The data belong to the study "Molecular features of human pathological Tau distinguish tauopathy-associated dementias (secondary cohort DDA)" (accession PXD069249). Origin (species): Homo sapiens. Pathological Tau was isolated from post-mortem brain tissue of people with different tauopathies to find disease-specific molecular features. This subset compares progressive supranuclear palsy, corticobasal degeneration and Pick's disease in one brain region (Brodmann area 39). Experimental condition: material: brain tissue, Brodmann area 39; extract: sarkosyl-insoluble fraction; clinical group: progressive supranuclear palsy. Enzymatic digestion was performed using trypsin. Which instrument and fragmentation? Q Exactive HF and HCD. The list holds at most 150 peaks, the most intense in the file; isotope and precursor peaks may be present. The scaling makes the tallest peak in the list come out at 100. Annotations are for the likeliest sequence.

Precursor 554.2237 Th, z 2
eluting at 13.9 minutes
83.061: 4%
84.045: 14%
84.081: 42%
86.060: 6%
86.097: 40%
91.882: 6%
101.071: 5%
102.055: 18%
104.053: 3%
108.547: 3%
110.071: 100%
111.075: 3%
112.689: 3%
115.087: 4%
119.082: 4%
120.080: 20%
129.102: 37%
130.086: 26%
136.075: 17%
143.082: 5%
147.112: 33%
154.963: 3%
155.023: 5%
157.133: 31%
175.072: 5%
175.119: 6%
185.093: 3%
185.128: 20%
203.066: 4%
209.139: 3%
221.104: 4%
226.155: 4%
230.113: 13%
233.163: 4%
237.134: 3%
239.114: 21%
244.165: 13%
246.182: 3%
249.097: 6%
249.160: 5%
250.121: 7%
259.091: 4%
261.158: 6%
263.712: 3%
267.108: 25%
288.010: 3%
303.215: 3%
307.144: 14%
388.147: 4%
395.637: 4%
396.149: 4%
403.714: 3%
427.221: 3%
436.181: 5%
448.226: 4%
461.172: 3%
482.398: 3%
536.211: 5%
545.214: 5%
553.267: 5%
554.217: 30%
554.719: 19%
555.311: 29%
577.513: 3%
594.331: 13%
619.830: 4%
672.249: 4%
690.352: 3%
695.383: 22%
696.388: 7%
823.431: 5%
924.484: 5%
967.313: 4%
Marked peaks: 110.071 is H immonium; 84.081 is K-17 immonium; 129.102 is y1-18; 147.112 is y1; 130.086 is y1-17; 267.108 is b2; 239.114 is a2; 120.080 is F immonium; 102.055 is E immonium; 84.045 is E-18 immonium; 307.144 is y3; 250.121 is y2; 249.097 is b2-18; 436.181 is y4; 545.214 is parent-18(2+); 396.149 is b3; 111.075 is H immonium M+1
Suggested sequence: HEEFEEGCK (confidence 99%)
Modifications: none
Precursor error: -0.9 ppm
Explained intensity: 47%
Cleavages seen: 6 of 8
Measured neutral mass: 1106.433 Da
Residues the ladder does not order: H1-E2, F4-E5